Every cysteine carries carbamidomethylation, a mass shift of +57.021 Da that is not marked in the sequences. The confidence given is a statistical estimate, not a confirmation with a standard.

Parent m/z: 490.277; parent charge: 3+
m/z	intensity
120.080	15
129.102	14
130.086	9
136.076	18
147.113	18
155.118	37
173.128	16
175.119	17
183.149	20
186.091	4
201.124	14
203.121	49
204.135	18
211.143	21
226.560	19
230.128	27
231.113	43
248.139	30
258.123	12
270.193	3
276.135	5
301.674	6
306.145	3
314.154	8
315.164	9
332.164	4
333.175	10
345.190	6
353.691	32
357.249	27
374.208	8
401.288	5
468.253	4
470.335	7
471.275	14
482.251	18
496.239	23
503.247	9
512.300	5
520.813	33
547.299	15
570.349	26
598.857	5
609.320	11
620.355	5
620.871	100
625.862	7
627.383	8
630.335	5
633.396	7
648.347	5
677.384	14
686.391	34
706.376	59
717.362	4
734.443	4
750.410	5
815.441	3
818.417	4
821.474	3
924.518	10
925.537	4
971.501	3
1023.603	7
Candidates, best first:
1) RIYGGTSTYLPIK | 90%
Mods: none
Bond coverage: 8 of 12
Measured neutral mass: 1467.809 Da
Fragment ions:
mz,ion
129.102,y1-H2O
130.086,y1-NH3
136.076,immonium Y
147.113,y1
270.193,b2
357.249,y3
470.335,y4
547.299,b5
620.355,a6
630.335,b6-H2O
633.396,y5
648.347,b6
717.362,b7-H2O
734.443,y6
818.417,b8-H2O
821.474,y7
Apparently also in the isolation window: QFPLYEGK/2 at m/z 491.26, with y2 204.135, b2 276.135, y3 333.175, y4 496.239, y5 609.320, y6 706.376

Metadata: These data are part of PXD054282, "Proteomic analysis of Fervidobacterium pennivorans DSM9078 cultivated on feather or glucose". The origin of the sample is Fervidobacterium pennivorans DSM 9078. Sample details: strain: DSM 9078; genome: CP003260. Proteolysis was carried out with trypsin. Mass spectrometer used: Orbitrap Exploris 480.